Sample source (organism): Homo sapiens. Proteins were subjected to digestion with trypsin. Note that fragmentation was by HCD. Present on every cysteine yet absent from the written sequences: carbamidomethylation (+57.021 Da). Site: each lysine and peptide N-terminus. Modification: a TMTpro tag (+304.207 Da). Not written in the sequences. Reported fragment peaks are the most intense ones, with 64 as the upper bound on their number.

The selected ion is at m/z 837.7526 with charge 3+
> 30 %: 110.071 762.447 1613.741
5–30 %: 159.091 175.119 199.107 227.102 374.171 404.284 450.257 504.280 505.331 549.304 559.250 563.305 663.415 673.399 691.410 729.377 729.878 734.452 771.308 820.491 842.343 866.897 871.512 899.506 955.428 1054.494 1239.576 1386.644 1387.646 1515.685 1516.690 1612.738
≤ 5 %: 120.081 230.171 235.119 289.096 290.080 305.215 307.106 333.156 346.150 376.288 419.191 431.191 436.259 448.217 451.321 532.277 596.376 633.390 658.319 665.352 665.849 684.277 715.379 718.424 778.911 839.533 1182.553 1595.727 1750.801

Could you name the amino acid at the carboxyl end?
It is arginine (R).

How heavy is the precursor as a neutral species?
In daltons, 2510.236, from (m/z − 1.00728) × 3.

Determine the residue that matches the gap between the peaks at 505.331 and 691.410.
Peak-to-peak difference 186.079; matches tryptophan (W), residue mass 186.079.

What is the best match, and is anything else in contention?
VTWAHPEFGQVLASCSFDR
How sure: 0.99

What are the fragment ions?
m/z 110.071: imm. H
m/z 120.081: imm. F
m/z 159.091: imm. W
m/z 175.119: y_1
m/z 199.107: int PE-CO
m/z 227.102: int PE
m/z 235.119: int HP
m/z 305.215: cleaved tag
m/z 333.156: int FGQ
m/z 374.171: int PEF
m/z 376.288: a_1
m/z 404.284: b_1
m/z 431.191: int PEFG
m/z 450.257: b_5(2+)
m/z 505.331: b_2
m/z 559.250: int PEFGQ
m/z 563.305: b_7(2+)
m/z 658.319: int PEFGQV
m/z 663.415: a_3
m/z 665.352: b_9(2+)
m/z 665.849: b_9(2+) 13C
m/z 673.399: b_3-H2O
m/z 684.277: y_5
m/z 691.410: b_3
m/z 729.377: b_10(2+)
m/z 729.878: b_10(2+) 13C
m/z 734.452: a_4
m/z 762.447: b_4
m/z 771.308: y_6
m/z 778.911: b_11(2+)
m/z 842.343: y_7
m/z 866.897: y_15-NH3(2+)
m/z 871.512: a_5
m/z 899.506: b_5
m/z 955.428: y_8
m/z 1054.494: y_9
m/z 1182.553: y_10
m/z 1239.576: y_11
m/z 1386.644: y_12
m/z 1387.646: y_12 13C
m/z 1515.685: y_13
m/z 1516.690: y_13 13C
m/z 1595.727: y_14-NH3
m/z 1612.738: y_14
m/z 1613.741: y_14 13C

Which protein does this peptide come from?
Nucleoporin SEH1 (SEH1L, Q96EE3), residues 63 to 81.

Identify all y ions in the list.
y1, y5, y6, y7, y8, y9, y10, y11, y12, y13 and y14.

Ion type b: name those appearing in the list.
b1, b2, b3, b4, b5, b7, b9, b10 and b11.

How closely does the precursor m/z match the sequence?
Calculation gives m/z 837.7518, hence an error of +0.9 ppm.